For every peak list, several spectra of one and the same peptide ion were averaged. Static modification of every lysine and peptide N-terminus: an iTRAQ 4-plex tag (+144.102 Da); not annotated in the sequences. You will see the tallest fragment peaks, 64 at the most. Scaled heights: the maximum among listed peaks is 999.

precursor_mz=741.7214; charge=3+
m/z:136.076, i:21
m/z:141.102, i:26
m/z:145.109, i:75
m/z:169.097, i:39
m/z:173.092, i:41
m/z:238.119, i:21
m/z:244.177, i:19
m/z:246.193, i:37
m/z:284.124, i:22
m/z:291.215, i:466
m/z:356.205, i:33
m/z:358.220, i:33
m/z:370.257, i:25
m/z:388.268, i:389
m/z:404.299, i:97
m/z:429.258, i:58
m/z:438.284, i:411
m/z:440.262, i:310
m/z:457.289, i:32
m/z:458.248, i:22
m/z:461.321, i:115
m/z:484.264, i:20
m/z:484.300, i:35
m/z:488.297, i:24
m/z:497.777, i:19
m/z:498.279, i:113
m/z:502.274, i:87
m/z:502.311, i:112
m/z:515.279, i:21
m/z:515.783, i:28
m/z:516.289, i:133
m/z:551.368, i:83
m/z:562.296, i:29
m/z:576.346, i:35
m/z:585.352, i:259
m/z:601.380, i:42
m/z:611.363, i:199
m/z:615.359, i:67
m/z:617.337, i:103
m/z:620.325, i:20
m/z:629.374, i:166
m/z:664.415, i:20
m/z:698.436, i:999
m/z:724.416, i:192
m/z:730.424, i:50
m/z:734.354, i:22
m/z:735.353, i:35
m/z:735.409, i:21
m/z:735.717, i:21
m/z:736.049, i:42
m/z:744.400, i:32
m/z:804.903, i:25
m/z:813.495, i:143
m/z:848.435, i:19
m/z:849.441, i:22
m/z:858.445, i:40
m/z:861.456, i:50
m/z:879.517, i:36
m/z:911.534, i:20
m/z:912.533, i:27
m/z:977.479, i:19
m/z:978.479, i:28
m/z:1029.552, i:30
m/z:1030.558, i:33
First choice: AGTQIENIEEDFRDGLK 0.99
Modified residues: only the fixed ones | Chemical formula: C90[13C]6H155N25[15N]2O33 | Theoretical neutral mass: 2222.1423 Da | Explained intensity: 27% | Bond coverage: 11 of 16 | Residues whose order the peaks leave open: A1-Q4, I8-E9, F12-R13
Annotation: intact tag (145.109), y1 (291.215), b3-H2O (356.205), y2 (404.299), y6++ (440.262), y3 (461.321), b4-H2O (484.264), y7++ (497.777), b4 (502.274), y8++ (562.296), y4 (576.346), b5 (615.359), prec-H2O+++ (735.717), prec-NH3+++ (736.049), b6 (744.400), y12++ (804.903), b7 (858.445), y6 (879.517)

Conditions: The sample was sourced from Plasmodium falciparum. Fragmentation | HCD.